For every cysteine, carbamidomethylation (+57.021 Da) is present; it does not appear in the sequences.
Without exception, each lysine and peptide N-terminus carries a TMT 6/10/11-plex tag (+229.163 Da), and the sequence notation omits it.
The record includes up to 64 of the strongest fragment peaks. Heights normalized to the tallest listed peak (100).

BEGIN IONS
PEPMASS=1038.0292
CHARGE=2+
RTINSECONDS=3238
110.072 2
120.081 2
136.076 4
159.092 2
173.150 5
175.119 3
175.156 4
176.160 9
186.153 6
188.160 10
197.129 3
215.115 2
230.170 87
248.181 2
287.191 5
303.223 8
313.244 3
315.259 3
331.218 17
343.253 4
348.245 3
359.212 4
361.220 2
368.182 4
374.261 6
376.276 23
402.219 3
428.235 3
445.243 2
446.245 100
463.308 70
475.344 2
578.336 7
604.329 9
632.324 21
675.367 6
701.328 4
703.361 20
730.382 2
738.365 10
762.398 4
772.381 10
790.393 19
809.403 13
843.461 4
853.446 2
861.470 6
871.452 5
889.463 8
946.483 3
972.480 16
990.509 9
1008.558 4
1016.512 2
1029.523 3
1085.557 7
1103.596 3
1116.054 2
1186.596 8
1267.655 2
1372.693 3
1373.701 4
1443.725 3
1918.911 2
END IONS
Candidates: {"TDWASVTLYACDSK": 0.99}
Modified residues: only the fixed ones; Theoretical neutral mass: 2074.0447 Da; Explained intensity: 79%; Backbone bonds with an ion: 13 of 13; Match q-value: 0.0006; Organism: Mus musculus; Order not fixed by the main ion series: none
Peak assignments:
136.076,imm Y
159.092,imm W
230.170,tag ion
303.223,a1
331.218,b1
376.276,y1
428.235,b2-H2O
446.245,b2
463.308,y2
578.336,y3
604.329,a3
632.324,b3
675.367,a4
703.361,b4
738.365,y4
762.398,a5
772.381,b5-H2O
790.393,b5
809.403,y5
861.470,a6
871.452,b6-H2O
889.463,b6
990.509,b7
1029.523,p-NH3++
1085.557,y7
1103.596,b8
1186.596,y8
1267.655,y9-H2O
1372.693,y10
1373.701,y10 M+1
1443.725,y11

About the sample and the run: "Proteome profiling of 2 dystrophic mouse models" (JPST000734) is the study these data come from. Source species: Mus musculus. Muscle cryosections lysed in SDS, filter-aided digestion with trypsin, TMT10plex labelling, IPG-IEF pH 3.7-4.9 peptide fractionation; nanoLC C18 with DMSO/formic acid gradient, Q Exactive data-dependent top-5 HCD. Sample conditions: strain: C57BL/6 background; material: tibialis anterior muscle; health: mixed: healthy and Duchenne muscular dystrophy models; time: 16 weeks of age; multiplexed genotypes: wild type, mdx, mdx52 (3 mice each); fraction: IEF fraction 23. enzyme=trypsin. Spectra were acquired by HCD fragmentation; the instrument was Q Exactive.